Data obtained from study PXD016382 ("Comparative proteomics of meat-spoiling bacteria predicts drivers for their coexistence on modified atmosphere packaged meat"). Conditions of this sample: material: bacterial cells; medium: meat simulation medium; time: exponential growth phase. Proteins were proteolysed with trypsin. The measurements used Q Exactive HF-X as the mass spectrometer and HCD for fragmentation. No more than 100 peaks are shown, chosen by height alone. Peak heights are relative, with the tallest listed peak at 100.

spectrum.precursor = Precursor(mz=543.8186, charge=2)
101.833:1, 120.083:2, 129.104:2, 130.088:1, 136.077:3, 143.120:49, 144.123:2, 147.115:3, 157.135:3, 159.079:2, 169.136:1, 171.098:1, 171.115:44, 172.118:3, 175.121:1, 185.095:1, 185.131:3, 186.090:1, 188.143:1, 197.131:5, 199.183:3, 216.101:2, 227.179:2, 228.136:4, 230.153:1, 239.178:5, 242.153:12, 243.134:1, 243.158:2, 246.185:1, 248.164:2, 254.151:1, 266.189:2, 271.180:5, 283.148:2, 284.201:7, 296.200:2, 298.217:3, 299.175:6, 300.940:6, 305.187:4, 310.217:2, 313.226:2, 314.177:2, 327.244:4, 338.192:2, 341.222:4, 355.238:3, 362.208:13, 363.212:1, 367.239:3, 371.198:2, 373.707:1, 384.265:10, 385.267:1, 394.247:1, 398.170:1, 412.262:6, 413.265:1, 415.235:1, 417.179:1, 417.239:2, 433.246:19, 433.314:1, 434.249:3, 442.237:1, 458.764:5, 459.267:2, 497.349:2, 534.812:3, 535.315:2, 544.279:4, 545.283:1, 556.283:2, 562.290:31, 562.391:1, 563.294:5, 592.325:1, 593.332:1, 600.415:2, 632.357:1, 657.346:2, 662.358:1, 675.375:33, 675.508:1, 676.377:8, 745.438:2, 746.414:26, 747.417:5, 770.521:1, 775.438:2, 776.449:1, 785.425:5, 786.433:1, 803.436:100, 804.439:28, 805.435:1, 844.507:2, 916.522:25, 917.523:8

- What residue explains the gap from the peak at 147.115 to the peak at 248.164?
  The gap equals 101.049 and corresponds to threonine (T), which has a residue mass of 101.048.

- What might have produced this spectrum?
  GLLGAIEAGGTK
How sure: near certain, 99%

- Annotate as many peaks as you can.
  129.10	y1-H2O+
130.09	y1-NH3+
143.12	a2+
144.12	a2+ iso1
147.12	y1+
157.14	int. AI-CO
171.12	b2+
172.12	b2+ iso1
185.13	int. AI
186.09	int. AGG
199.18	int. LL-CO
227.18	int. LL
230.15	y2-H2O+
242.15	int. LGA
243.16	int. LGA iso1
248.16	y2+
266.19	b3-H2O+
284.20	b3+
305.19	y3+
313.23	a4+
314.18	int. AIE
338.19	y7++
341.22	b4+
355.24	int. LLGA
362.21	y4+
363.21	y4+ iso1
371.20	int. GAIE
373.71	y8++
384.27	a5+
385.27	a5+ iso1
394.25	b5-H2O+
412.26	b5+
413.27	b5+ iso1
415.24	y5-H2O+
433.25	y5+
434.25	y5+ iso1
458.76	y10++
459.27	y10++ iso1
534.81	prec-H2O++
535.32	prec-H2O++ iso1
562.29	y6+
563.29	y6+ iso1
675.38	y7+
676.38	y7+ iso1
746.41	y8+
747.42	y8+ iso1
785.43	y9-H2O+
786.43	y9-H2O+ iso1
803.44	y9+
804.44	y9+ iso1
805.44	y9+ iso2
916.52	y10+
917.52	y10+ iso1
Probably mixed in: TGGTGLGLAIVK/2 at m/z 543.84, with b2+ 159.08, b3+ 216.10, y2+ 246.19, b7+ 544.28, y6+ 600.42, y8+ 770.52